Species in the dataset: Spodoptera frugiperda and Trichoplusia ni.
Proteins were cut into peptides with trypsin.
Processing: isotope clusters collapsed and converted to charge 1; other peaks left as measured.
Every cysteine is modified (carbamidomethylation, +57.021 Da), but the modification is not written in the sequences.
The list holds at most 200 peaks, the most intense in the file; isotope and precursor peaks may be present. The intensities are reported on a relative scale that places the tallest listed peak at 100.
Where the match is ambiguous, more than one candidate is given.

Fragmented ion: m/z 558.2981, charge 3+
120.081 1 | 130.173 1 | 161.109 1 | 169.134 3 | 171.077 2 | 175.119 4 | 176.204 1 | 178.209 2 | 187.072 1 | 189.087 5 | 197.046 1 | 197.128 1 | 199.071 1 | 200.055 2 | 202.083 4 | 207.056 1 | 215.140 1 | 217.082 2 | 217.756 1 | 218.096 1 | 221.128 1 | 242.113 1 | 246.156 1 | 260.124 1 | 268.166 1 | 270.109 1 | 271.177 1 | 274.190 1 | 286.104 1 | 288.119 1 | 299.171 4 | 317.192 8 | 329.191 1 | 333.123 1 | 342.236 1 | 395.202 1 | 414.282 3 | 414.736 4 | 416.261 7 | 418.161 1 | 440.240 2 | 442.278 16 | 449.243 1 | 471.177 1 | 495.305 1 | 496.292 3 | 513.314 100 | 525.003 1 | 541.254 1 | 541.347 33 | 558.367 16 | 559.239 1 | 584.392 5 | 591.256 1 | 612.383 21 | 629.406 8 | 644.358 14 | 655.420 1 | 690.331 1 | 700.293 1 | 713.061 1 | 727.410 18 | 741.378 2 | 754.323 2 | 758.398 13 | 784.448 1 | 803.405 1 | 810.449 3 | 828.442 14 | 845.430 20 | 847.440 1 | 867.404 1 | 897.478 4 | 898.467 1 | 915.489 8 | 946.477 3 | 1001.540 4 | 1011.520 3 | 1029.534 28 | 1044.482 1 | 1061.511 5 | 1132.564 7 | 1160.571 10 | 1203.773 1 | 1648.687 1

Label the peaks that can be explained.
int(PV-CO) 169.134
int(TS-H2O) 171.077
y1 175.119
int(AN[+0.9840]) 187.072
int(TS) 189.087
int(PV) 197.128
int(N[+0.9840]T-H2O) 199.071
int(SN) 202.083
int(N[+0.9840]T) 217.082
y2 246.156
int(PVA) 268.166
int(AN[+0.9840]T-H2O) 270.109
b5++ 271.177
int(AN[+0.9840]T) 288.119
y3 317.192
b3 329.191
int(SNM) 333.123
a4 414.282
b8++ 414.736
y4 416.261
b4 442.278
b9-H2O++ 449.243
y5-NH3 496.292
y5 513.314
b5 541.347
a6 584.392
b6 612.383
y6 644.358
b7 727.410
y7-NH3 741.378
y7 758.398
b8-H2O 810.449
y8 845.430
b9-H2O 897.478
b9-NH3 898.467
b9 915.489
y9 946.477
a10 1001.540
b10-H2O 1011.520
b10 1029.534
y10-NH3 1044.482
y10 1061.511
b11 1160.571

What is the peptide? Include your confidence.
RTALVAN[+0.9840]TSNMPVAAR
ID confidence: 99%